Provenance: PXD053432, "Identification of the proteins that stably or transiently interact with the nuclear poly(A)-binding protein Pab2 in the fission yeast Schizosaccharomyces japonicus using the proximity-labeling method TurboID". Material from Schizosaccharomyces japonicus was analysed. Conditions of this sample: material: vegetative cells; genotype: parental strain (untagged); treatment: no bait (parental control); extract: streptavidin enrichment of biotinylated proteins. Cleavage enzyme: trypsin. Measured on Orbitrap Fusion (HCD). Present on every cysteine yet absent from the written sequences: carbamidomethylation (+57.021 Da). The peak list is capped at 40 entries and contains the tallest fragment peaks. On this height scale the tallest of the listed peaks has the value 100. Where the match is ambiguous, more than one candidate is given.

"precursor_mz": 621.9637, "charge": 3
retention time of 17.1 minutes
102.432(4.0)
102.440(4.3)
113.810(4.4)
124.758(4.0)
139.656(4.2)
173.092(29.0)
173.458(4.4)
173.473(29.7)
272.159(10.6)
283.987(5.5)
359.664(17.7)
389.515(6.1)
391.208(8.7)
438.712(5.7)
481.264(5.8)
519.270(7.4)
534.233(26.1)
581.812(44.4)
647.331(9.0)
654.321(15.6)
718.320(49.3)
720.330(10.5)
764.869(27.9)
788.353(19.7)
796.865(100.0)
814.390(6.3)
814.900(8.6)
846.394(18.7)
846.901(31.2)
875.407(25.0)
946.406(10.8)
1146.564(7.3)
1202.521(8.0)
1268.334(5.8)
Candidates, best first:
  TAVPGHVQQGGNPSPM(ox)DR | 90%
Elemental formula: C76H122N26O27S | Explained intensity: 67% | Cleavages seen: 6 of 17 | Source protein: ATP-dependent 6-phosphofructokinase (pfk1, B6JW37) | Organism: Schizosaccharomyces japonicus | Stretches of unproven order: T1-A2, P4-V7, G10-N12, P13-S14, P15-R18
Ion assignments:
102.432(4.0) [?]
102.440(4.3) [?]
113.810(4.4) [?]
124.758(4.0) [?]
139.656(4.2) [?]
173.092(29.0) [b2]
173.458(4.4) [?]
173.473(29.7) [?]
272.159(10.6) [b3]
283.987(5.5) [?]
359.664(17.7) [y6²⁺]
389.515(6.1) [?]
391.208(8.7) [int. VPGH]
438.712(5.7) [?]
481.264(5.8) [?]
519.270(7.4) [int. PGHVQ]
534.233(26.1) [y4]
581.812(44.4) [?]
647.331(9.0) [?]
654.321(15.6) [y6-CH4SO]
718.320(49.3) [y6]
720.330(10.5) [?]
764.869(27.9) [y15-CH4SO²⁺]
788.353(19.7) [y15-NH3²⁺]
796.865(100.0) [y15²⁺]
814.390(6.3) [?]
814.900(8.6) [?]
846.394(18.7) [y16²⁺]
846.901(31.2) [y16²⁺+i]
875.407(25.0) [?]
946.406(10.8) [y9]
1146.564(7.3) [b12]
1202.521(8.0) [y11]
1268.334(5.8) [?]